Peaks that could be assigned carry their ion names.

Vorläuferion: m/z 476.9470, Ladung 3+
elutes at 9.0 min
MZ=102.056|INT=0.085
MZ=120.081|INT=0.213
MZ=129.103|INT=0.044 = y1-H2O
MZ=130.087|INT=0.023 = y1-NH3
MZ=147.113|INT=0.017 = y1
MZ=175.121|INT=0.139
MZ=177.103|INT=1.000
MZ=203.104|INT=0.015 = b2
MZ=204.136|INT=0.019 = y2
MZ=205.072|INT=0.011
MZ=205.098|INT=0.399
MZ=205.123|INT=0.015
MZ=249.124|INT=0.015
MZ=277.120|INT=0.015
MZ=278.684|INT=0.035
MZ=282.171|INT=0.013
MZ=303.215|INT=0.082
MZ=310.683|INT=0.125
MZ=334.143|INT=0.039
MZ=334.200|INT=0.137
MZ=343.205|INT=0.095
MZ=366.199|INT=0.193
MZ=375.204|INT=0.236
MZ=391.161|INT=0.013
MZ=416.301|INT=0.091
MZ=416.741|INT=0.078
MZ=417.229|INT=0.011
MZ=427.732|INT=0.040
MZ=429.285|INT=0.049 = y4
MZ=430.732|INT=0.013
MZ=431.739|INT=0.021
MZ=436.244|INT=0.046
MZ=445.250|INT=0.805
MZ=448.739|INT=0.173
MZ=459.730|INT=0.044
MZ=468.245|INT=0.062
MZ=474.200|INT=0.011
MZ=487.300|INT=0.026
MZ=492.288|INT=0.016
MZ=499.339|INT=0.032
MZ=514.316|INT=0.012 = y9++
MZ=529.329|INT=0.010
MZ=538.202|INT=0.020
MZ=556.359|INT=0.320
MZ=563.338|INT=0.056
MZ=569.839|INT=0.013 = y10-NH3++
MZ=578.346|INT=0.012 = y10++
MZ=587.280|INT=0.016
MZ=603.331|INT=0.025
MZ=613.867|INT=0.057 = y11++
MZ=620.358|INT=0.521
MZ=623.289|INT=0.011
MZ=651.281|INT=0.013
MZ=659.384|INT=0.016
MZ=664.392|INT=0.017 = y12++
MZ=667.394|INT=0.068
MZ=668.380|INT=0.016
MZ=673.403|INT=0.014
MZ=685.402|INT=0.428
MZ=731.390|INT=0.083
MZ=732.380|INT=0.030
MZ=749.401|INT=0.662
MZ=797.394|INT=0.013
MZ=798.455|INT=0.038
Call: TTAQLTIRDPKGK (90%)
Formula: C61H109N19O20
Theoretical neutral mass: 1427.8096 Da
Mass error: +6.7 ppm
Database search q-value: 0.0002
Protein: Protein translocase subunit SecD (secD, A0A8S0WYV4)
Protein positions: 113-125
Measured neutral mass: 1427.819 Da
Likely interfering peptide: GFEGM[+15.9949]IKR [z=2] - y1 175.121, b2 205.098, y2 303.215, b3 334.143, b4 391.161, y3 416.301, b5 538.202, y4 563.338, y5 620.358, b6 651.281, y6 749.401

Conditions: The sample was obtained from Acididesulfobacillus acetoxydans. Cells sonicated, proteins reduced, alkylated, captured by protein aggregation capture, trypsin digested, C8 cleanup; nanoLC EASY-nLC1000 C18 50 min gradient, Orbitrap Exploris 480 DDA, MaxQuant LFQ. For digestion, trypsin was used. Instrument: Orbitrap Exploris 480, HCD.